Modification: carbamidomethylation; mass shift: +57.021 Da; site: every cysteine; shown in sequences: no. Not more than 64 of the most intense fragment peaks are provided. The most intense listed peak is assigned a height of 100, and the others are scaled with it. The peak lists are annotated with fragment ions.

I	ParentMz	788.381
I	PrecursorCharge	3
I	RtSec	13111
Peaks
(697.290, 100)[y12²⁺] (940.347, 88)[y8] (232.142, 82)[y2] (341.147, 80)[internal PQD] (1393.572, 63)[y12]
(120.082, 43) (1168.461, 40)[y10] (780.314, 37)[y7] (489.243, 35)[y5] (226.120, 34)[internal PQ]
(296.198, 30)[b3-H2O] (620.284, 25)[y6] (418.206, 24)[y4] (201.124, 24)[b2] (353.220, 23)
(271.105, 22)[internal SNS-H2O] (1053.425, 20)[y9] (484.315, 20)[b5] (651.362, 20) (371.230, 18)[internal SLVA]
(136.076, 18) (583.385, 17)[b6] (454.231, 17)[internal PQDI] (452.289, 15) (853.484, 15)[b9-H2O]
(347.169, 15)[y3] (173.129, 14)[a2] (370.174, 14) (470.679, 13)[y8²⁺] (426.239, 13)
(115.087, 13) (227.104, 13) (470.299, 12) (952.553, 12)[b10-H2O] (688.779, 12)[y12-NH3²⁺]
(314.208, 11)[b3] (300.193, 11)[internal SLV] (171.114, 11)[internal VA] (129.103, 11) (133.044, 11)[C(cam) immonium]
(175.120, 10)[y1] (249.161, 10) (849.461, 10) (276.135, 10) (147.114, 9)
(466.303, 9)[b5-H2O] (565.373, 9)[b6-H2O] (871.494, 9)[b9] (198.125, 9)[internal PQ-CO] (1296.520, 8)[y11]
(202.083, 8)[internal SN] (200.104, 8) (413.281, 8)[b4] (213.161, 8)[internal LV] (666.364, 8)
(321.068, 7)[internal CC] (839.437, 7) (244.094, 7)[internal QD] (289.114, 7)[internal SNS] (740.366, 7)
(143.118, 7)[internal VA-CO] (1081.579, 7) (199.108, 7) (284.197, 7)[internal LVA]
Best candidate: LSLVAVSNSVPQDICCMAADGR
Probability: 99%
Next best: none in contention
Matched intensity: 79%
Protein match: WD repeat-containing protein 36 (WDR36, Q8NI36)
Taxon: Homo sapiens
Observed mass: 2362.121 Da

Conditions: This one is from Homo sapiens. Recorded for this sample: material: cell line; strain: A2780. The proteins were cleaved with trypsin. Method used for fragmentation: HCD.